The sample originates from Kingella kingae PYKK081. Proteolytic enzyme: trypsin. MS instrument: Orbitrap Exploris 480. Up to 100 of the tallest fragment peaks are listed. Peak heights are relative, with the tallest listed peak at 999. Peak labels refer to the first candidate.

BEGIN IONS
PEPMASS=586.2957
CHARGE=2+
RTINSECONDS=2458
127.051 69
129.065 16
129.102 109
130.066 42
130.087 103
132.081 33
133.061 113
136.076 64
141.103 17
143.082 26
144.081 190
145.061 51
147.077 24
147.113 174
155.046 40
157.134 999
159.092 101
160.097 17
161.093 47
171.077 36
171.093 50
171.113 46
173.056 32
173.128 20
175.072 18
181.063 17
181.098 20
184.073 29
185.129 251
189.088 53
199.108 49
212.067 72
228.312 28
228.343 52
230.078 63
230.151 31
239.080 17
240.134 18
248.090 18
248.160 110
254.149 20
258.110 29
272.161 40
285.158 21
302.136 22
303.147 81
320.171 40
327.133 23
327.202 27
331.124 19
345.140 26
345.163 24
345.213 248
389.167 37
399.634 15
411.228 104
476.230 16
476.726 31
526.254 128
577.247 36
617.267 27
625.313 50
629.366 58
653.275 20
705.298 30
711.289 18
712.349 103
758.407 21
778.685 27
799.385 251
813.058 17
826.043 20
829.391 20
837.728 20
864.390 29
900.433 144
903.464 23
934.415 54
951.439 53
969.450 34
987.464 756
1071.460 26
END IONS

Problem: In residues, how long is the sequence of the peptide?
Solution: Number of residues: 11.

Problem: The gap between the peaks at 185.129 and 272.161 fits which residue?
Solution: The spacing comes out at 87.032. That corresponds to serine (S), residue mass 87.032.

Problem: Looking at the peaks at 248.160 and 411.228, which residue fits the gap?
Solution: The interval measures 163.068 and matches tyrosine (Y), residue mass 163.063.

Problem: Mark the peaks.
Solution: y1 +K = 147.113, y2 +T = 248.160, y3 +Y = 411.228, y4 +D = 526.254, y5 +V = 625.313, y6 +S = 712.349, y7 +S = 799.385, y8 +T = 900.433, y9 +S = 987.464, b2 +AI = 185.129, b3 +S = 272.161, y1-H2O = 129.102, y1-NH3 = 130.087, y2-H2O = 230.151, y9-H2O = 969.450, b3-H2O = 254.149, a2 = 157.134, SS-CO internal = 147.077, ST-CO internal = 161.093, ST-H2O internal = 171.077, SS internal = 175.072, ST internal = 189.088, SVD internal = 302.136, SSVD internal = 389.167, immonium Y = 136.076

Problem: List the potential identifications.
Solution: {"AISTSSVDYTK": 0.99}